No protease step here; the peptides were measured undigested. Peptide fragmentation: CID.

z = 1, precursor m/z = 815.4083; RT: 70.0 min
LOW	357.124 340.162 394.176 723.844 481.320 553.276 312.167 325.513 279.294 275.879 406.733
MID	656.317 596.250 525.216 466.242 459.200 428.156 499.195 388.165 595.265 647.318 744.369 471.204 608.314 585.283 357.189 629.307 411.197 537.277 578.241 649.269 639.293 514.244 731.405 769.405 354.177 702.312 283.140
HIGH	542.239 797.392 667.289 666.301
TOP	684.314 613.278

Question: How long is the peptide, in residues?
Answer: It has 9 residues.

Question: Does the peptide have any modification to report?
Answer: None to report.

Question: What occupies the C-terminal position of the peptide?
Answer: L/I = leucine or isoleucine.

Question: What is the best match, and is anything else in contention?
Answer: APQGGMAAL
Match confidence: 90%
Also possible: NPQAMAAL (confidence 5%)

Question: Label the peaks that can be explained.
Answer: 283.140 int PQG | 340.162 int PQGG | 354.177 b4 | 394.176 b5-NH3 | 411.197 b5 | 471.204 int PQGGM | 514.244 a6 | 525.216 b6-NH3 | 542.239 b6 | 585.283 a7 | 595.265 b7-H2O | 596.250 b7-NH3 | 613.278 b7 | 647.318 y7 | 656.317 a8 | 666.301 b8-H2O | 667.289 b8-NH3 | 684.314 b8 | 744.369 y8 | 797.392 precursor-H2O

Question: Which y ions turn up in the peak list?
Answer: y7 and y8.

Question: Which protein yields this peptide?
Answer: Alpha-adducin (ADD1, P35611), residues 109 to 117.

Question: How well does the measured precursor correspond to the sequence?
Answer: Theory gives m/z 815.4080; the error is then +0.4 ppm.

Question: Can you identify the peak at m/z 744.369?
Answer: That's y8 at m/z 744.369, in other words the last 8 residues (PQGGMAAL), charge 1+.